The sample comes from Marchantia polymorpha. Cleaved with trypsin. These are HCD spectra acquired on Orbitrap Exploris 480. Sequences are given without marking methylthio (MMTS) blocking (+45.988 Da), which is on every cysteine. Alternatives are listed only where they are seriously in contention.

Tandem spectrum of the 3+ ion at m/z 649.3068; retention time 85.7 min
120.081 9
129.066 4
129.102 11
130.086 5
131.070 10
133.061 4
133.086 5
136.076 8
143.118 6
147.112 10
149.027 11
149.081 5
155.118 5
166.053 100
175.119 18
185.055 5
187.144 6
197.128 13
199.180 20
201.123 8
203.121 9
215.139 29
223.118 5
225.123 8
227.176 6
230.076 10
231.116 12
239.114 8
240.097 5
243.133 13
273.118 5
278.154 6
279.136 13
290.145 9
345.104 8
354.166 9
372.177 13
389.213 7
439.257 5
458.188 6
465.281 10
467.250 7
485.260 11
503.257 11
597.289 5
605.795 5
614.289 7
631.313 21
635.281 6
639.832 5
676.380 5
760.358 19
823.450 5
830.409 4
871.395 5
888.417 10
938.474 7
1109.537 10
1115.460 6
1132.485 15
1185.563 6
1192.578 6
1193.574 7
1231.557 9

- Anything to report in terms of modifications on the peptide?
  No reportable modification.

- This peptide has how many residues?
  Residue count: 16.

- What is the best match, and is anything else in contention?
    EIEIVMVDEQEQNVDR [99%]

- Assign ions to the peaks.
  m/z 175.119: y1
m/z 215.139: a2
m/z 225.123: b2-H2O
m/z 243.133: b2
m/z 273.118: y2-NH3
m/z 290.145: y2
m/z 354.166: b3-H2O
m/z 372.177: b3
m/z 389.213: y3
m/z 467.250: b4-H2O
m/z 485.260: b4
m/z 503.257: y4
m/z 614.289: y5-NH3
m/z 631.313: y5
m/z 760.358: y6
m/z 871.395: y7-NH3
m/z 888.417: y7
m/z 1115.460: y9-NH3
m/z 1132.485: y9
m/z 1231.557: y10

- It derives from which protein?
  DUF4704 domain-containing protein (Mp_6g16270, A0AAF6BSM7), residues 255 to 270 (shared; other genes: 1).